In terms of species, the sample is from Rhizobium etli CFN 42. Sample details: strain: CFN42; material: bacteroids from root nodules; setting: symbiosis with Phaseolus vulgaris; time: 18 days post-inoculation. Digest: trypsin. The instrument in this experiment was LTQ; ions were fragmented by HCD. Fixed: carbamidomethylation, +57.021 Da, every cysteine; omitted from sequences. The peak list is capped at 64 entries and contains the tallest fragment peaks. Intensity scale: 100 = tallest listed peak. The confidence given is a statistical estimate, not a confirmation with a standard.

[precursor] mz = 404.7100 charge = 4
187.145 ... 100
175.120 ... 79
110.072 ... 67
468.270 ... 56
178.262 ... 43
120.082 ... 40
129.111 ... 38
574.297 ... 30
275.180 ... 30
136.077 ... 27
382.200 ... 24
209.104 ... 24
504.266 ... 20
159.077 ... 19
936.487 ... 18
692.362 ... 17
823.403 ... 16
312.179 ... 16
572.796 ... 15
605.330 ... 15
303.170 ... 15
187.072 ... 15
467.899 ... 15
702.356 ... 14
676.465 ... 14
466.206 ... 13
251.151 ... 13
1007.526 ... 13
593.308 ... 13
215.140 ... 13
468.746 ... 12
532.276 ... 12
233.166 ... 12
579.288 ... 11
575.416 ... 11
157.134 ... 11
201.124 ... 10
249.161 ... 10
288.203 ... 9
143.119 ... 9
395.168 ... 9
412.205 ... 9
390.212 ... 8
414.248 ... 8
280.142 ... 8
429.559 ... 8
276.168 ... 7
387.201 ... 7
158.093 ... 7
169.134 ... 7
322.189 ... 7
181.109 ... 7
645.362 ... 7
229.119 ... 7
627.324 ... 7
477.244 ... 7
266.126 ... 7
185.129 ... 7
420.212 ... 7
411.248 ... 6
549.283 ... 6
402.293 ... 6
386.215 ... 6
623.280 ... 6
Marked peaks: y1 +R = 175.120 | y2 +H = 312.179 | y3 +V = 411.248 | y4 +G = 468.270 | y5 +H = 605.330 | y5(2+) = 303.170 | y6 +S = 692.362 | y7 +M = 823.403 | y7(2+) = 412.205 | y8 +L = 936.487 | y8(2+) = 468.746 | y9 +A = 1007.526 | y9(2+) = 504.266 | y10(2+) +H = 572.796 | y10(3+) = 382.200 | y12(3+) +AA = 429.559 | y13(3+) +D = 467.899 | b2 +TL = 215.140 | y1-NH3 = 158.093 | a2 = 187.145 | int AL-CO = 157.134 | int DA-CO = 159.077 | int AH-CO = 181.109 | int AL = 185.129 | int DA = 187.072 | int LD-CO = 201.124 | int AH = 209.104 | int LD = 229.119 | int AAH = 280.142 | int HAL = 322.189 | int DAAH = 395.168 | Imm-H = 110.072
First choice: TLDAAHALMSHGVHR
Reliability: confident, 99%
Molecular formula: C68H110N24O20S; Matched intensity: 60%; Bonds covered: 12 of 14; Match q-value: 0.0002; From protein: Hypothetical conserved protein (RHE_CH02815, Q2K6F3); Observed mass: 1614.811 Da; Residues whose order the peaks leave open: T1-L2